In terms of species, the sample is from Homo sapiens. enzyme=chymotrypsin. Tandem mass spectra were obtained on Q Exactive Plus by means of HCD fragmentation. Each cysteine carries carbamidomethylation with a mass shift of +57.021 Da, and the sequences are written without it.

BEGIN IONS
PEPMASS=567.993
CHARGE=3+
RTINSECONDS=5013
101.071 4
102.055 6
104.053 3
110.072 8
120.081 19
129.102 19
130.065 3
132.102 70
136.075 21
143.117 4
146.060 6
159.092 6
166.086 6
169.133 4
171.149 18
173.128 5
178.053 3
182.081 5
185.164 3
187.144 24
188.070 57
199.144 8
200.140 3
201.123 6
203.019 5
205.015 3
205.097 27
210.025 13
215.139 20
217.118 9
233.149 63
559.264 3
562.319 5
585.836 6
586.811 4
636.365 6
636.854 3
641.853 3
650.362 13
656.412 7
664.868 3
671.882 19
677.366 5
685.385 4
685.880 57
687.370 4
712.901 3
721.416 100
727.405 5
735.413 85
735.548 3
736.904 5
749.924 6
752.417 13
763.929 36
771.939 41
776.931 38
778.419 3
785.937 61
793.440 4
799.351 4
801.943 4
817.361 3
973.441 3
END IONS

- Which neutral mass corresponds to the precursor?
  1700.957 Da = 3 × (m/z − 1.00728).

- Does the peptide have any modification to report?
  No, there is none to report.

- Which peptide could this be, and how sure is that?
  VVTRLSPNFREAVTL 99%

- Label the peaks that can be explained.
  - 102.055: immonium E
- 120.081: immonium F
- 132.102: y1
- 171.149: a2
- 173.128: int(VT-CO)
- 199.144: b2
- 201.123: int(VT)
- 215.139: y2-H2O
- 233.149: y2
- 562.319: precursor-NH3^3
- 585.836: b10^2
- 641.853: b11-NH3^2
- 650.362: b11^2
- 656.412: b6
- 677.366: b12-NH3^2
- 685.880: b12^2
- 735.413: b13^2
- 752.417: y13^2
- 776.931: b14-H2O^2
- 785.937: b14^2
- 793.440: y14-NH3^2
- 801.943: y14^2

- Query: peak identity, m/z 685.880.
  m/z 685.880 = b12^2; the first 12 residues (VVTRLSPNFREA), charge 2+.

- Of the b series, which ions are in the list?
  b2, b6, b10, b11, b12, b13 and b14.